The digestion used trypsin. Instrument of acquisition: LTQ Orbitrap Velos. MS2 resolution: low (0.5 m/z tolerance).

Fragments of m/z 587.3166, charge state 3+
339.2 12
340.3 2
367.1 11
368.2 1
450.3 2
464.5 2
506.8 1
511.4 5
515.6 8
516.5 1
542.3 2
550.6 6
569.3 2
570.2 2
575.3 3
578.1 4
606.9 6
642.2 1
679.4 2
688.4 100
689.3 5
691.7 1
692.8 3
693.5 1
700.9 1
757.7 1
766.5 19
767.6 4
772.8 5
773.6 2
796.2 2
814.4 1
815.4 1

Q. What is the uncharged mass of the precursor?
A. Take the m/z, subtract 1.00728, multiply what remains by 3, and you get 1758.928 Da.

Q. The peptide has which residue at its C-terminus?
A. The residue is lysine (K).

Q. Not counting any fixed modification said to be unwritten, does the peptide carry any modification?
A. Reportable modification: yes; a SILAC label on K9 and a SILAC label on K15.

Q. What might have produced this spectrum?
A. EVGVYEALK[Label:2H(4)]DDSWLK[Label:2H(4)], near certain

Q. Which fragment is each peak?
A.
688.4: y11++
766.5: y13++
339.2: b6++
367.1: b4-H2O
606.9: y10++
511.4: y13+++
368.2: b4-H2O isotope

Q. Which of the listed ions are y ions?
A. y10, y11 and y13.

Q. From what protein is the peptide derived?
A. Malate dehydrogenase, cytoplasmic (MDH1, P40925), residues 206 to 220.